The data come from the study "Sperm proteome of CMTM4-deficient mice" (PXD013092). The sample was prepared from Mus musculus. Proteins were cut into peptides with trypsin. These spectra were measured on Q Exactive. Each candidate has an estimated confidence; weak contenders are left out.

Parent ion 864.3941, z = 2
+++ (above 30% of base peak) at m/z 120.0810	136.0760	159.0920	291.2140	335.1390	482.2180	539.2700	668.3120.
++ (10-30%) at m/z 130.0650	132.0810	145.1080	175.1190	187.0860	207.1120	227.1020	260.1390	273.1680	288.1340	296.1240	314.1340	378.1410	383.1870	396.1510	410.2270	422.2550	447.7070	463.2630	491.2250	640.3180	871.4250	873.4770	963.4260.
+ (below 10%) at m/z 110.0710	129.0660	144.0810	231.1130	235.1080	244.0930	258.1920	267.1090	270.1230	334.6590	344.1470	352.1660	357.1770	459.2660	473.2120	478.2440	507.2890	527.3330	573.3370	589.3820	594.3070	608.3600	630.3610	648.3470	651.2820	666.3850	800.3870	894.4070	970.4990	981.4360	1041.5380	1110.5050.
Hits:
1) (itraq4)-QHEEPESFFTWF	99%
Formula: C80[13C]3H106N17[15N]O23; Mass error: -0.7 ppm; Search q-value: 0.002; Protein match: Protein SET (Set, Q9EQU5); Residues: 194-205; Protein's organism: Mus musculus; Termini: one end was not made by the enzyme
Peaks accounted for: 110.0710 imm(H) | 120.0810 imm(F) | 145.1080 cleaved tag | 159.0920 imm(W) | 207.1120 int. SF-CO | 227.1020 int. EP | 235.1080 int. SF | 260.1390 int. TW-CO | 267.1090 int. HE | 270.1230 int. TW-H2O | 273.1680 b(1) | 288.1340 int. TW | 296.1240 int. PES-H2O | 314.1340 int. PES | 352.1660 y(2) | 378.1410 int. HEE-H2O | 396.1510 int. HEE | 410.2270 b(2) | 447.7070 b(6)^2 | 482.2180 b(7)-H2O^2 | 491.2250 b(7)^2 | 539.2700 b(3) | 640.3180 a(4) | 651.2820 b(4)-NH3 | 668.3120 b(4) | 894.4070 b(6) | 963.4260 y(7) | 981.4360 b(7) | 1110.5050 b(8)-H2O